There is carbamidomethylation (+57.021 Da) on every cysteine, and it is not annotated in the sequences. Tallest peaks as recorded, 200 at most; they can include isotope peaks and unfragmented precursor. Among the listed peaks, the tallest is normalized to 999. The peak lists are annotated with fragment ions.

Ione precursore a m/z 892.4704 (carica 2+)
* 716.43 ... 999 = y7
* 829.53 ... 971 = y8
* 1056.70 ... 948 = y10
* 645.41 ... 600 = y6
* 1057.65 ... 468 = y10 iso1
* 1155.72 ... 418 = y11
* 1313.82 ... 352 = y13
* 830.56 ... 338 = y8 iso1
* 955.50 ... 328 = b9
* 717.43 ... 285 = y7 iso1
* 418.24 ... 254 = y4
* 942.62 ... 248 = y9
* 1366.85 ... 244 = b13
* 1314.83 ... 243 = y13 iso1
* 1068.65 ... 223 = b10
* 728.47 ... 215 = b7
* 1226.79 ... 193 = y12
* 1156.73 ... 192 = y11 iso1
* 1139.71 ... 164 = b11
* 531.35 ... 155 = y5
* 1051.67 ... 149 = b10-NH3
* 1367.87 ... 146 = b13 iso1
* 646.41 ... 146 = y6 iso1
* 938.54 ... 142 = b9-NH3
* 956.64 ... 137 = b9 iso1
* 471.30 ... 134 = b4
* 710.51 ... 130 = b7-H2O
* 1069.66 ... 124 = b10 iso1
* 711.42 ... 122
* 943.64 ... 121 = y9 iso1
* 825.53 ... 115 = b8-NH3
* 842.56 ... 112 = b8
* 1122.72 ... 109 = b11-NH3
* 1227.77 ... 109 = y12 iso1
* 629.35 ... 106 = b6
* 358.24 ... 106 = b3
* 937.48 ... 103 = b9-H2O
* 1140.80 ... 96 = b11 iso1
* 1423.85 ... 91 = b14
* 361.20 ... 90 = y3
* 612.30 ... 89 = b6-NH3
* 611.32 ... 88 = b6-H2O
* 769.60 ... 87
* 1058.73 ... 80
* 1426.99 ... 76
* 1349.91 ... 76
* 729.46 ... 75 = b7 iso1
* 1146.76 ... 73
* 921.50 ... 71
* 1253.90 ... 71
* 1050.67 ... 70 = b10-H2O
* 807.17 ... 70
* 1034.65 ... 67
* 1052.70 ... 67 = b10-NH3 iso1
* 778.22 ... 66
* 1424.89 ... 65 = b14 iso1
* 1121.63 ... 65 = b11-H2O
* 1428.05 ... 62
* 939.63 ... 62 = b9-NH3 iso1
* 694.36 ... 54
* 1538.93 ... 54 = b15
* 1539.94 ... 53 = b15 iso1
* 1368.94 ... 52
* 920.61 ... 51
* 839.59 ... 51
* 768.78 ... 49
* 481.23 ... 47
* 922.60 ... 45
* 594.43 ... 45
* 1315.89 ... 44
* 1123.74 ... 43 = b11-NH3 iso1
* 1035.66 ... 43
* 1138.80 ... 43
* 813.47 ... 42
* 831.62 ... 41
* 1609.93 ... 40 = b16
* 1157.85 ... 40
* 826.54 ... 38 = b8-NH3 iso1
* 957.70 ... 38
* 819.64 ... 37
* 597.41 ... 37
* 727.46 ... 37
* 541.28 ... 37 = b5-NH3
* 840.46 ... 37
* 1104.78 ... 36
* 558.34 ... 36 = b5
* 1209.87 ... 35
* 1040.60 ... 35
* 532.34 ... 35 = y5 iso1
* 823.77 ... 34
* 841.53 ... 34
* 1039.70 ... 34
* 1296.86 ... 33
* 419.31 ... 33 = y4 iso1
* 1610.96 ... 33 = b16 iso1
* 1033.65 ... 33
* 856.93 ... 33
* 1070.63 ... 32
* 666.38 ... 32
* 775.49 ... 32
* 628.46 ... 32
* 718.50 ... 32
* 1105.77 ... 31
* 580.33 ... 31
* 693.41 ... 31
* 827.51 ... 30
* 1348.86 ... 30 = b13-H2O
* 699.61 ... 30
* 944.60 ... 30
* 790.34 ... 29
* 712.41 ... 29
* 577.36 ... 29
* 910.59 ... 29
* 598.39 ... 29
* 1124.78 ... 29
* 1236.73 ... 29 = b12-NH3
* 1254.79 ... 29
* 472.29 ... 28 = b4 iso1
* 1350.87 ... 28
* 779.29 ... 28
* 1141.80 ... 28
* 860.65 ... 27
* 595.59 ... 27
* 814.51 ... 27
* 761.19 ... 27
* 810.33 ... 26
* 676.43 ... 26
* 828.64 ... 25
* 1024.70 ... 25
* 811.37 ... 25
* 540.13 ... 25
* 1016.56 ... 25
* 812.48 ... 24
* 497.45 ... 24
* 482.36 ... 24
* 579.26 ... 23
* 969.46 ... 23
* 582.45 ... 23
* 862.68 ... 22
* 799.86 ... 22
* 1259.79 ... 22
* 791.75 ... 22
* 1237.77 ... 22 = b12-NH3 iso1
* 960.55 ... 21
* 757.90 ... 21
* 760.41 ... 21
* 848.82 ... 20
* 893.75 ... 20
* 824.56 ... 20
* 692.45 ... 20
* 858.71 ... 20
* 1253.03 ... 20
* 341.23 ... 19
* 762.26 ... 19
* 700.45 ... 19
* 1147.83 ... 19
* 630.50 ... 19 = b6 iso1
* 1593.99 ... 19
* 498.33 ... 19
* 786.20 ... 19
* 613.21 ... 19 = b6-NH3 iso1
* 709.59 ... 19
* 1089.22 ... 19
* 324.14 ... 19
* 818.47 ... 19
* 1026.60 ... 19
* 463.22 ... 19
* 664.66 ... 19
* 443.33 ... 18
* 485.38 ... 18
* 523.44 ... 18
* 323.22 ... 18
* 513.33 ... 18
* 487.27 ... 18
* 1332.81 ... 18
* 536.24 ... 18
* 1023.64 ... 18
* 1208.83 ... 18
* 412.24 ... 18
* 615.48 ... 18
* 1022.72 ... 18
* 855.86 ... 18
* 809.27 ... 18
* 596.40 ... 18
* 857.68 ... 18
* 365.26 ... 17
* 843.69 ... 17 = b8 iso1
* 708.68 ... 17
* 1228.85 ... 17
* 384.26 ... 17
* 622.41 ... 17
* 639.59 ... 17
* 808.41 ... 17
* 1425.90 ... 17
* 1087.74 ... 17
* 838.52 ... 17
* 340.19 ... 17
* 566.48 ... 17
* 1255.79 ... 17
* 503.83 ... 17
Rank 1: NDQLSAVNILANIGDAR (firm)
PTMs: none | Calculated monoisotopic mass: 1782.9224 Da | Precursor mass error: +2.1 ppm | Intensity explained: 73% | Bond coverage: 14 of 16 | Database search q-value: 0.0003 | Protein match: Uncharacterized protein (mhp005, Q602E5) | Protein positions: 240-256 | Taxon: Mesomycoplasma hyopneumoniae | Order taken from the database: N1-Q3

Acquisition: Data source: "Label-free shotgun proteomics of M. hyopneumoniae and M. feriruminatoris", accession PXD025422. Organisms in this study: Mesomycoplasma hyopneumoniae 232 and Mycoplasma feriruminatoris. Sample details: strain: 232; material: cells; medium: Hayflick medium without glucose with 0.5% sodium pyruvate; time: 48 h growth. Proteins were cut into peptides with trypsin. Setup: LTQ Orbitrap Velos, CID. Fragment tolerance: 0.5 m/z.